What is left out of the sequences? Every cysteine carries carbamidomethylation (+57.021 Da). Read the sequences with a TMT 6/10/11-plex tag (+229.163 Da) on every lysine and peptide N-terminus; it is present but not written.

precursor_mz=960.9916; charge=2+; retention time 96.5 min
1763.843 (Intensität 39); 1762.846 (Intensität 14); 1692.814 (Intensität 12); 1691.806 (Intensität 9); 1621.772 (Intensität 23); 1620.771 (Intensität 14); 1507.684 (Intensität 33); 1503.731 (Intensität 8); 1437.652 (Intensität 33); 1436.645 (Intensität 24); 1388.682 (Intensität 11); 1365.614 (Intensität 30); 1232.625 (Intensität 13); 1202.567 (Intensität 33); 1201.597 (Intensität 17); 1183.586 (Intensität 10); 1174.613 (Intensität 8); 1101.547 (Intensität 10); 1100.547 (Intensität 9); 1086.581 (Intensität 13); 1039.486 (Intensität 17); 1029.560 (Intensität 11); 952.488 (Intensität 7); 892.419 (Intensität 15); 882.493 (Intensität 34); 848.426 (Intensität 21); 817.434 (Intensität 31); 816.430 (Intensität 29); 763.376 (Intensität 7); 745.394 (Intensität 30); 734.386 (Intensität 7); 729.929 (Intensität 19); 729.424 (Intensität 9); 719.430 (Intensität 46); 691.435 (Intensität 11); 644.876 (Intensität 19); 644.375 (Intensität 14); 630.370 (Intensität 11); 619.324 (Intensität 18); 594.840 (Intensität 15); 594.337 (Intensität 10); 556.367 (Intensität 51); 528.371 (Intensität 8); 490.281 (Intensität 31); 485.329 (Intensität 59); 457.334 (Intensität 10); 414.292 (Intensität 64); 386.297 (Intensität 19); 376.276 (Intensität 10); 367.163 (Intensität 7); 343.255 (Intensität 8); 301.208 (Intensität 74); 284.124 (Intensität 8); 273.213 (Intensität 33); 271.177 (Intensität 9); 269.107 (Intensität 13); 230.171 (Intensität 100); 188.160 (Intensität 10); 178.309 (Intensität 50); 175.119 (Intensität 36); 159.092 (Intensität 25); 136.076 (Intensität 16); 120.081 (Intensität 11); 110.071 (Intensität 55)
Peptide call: ALAAYYFGSEEAMIR
Probability: 99%
Alternatives: none close
Chemical formula: C85[13C]4H134N19[15N]O25S
Calculated mass: 1919.9654 Da
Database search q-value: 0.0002
Precursor neutral mass: 1919.969 Da
Peak assignments: [(230.17, "tag ion"), (301.21, "b1"), (414.29, "b2"), (485.33, "b3"), (556.37, "b4"), (719.43, "b5"), (175.12, "y1"), (882.49, "b6"), (1437.65, "y12 isotope"), (273.21, "a1"), (1507.68, "y13"), (490.28, "y4"), (1365.61, "y11"), (1436.65, "y12"), (1621.77, "y14 isotope"), (386.30, "a2"), (619.32, "y5"), (1039.49, "y9"), (136.08, "imm(Y)"), (892.42, "y8"), (1620.77, "y14"), (1086.58, "b8"), (120.08, "imm(F)"), (1029.56, "b7"), (691.44, "a5"), (457.33, "a3"), (271.18, "y2-NH3"), (528.37, "a4")]

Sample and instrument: Origin (species): Arabidopsis thaliana. Recorded for this sample: strain: Col-4; material: seedlings; genotype: wild type; medium: half-strength Murashige and Skoog, 1% sucrose, agar; fraction: 5. Proteins were digested with trypsin. Recorded with HCD fragmentation (instrument: Orbitrap Fusion Lumos).